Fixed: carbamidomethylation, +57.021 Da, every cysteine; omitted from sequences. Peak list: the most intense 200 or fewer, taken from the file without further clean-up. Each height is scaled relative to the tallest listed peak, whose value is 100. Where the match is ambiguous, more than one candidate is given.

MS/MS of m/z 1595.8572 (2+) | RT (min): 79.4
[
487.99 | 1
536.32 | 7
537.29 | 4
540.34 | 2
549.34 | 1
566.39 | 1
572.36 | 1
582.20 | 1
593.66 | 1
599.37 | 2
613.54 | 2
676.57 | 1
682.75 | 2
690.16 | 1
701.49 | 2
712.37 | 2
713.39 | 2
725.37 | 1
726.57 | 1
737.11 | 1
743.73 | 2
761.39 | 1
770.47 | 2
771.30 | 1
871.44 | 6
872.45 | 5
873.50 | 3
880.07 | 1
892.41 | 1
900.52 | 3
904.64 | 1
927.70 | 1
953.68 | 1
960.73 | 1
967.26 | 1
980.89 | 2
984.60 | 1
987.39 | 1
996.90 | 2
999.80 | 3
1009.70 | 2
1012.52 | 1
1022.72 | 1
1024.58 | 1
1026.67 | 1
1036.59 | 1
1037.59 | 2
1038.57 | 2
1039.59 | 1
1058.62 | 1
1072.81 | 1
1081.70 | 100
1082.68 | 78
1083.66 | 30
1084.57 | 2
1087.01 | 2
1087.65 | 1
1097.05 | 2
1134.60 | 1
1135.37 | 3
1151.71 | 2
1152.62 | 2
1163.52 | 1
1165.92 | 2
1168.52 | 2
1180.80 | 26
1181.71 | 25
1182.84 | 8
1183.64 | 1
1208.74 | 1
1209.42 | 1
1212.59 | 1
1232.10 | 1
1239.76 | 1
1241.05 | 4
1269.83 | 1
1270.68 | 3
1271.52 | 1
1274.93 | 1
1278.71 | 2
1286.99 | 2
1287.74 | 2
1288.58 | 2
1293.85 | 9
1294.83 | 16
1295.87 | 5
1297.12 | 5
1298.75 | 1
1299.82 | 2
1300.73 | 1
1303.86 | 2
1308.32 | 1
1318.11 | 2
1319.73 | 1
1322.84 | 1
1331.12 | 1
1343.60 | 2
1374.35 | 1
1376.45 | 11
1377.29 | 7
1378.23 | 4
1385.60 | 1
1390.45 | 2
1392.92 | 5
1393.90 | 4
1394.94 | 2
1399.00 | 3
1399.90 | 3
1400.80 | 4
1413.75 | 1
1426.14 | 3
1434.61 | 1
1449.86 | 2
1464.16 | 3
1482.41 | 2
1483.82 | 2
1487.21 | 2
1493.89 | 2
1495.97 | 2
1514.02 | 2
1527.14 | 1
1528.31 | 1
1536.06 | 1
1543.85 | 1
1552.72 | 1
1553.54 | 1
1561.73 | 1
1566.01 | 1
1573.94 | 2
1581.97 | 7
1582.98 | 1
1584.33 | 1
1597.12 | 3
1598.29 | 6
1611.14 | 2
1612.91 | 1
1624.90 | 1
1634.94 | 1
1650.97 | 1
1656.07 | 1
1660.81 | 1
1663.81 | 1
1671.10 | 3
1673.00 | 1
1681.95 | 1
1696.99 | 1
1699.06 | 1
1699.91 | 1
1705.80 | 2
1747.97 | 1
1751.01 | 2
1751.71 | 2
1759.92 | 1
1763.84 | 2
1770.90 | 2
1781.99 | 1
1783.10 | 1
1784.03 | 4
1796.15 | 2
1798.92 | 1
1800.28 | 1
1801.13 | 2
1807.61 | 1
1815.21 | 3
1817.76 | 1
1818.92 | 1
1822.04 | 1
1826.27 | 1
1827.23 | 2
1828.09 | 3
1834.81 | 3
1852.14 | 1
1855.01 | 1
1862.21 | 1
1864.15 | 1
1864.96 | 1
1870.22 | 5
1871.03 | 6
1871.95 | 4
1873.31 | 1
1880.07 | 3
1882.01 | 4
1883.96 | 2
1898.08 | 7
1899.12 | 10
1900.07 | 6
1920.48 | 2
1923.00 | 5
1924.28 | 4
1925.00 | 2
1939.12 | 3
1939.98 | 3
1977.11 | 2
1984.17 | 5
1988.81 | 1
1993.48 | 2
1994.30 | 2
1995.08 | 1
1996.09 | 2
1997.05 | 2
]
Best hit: ELVAWLPTQLGLSSDSTVIVPITAYPTYR
Confidence in the match: very strong
PTMs: none
Error: +1.2 ppm
Share of listed intensity explained: 36%
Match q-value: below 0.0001
Stretches of unproven order: E1-L6, P7-T17, P21-I22, T23-Y25, P26-R29
Interpreted peaks: 536.32 = y4, 712.37 = b6, 871.44 = y7, 1081.70 = y9, 1082.68 = y9 iso1, 1180.80 = y10, 1293.85 = y11, 1303.86 = b12-H2O, 1392.92 = y12, 1393.90 = y12 iso1, 1880.07 = b18-H2O, 1898.08 = b18

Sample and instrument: The origin of the sample is Cutibacterium granulosum DSM 20700. Proteins were proteolysed with trypsin. Measured on Orbitrap Fusion Lumos (CID). Fragment tolerance: 0.5 m/z.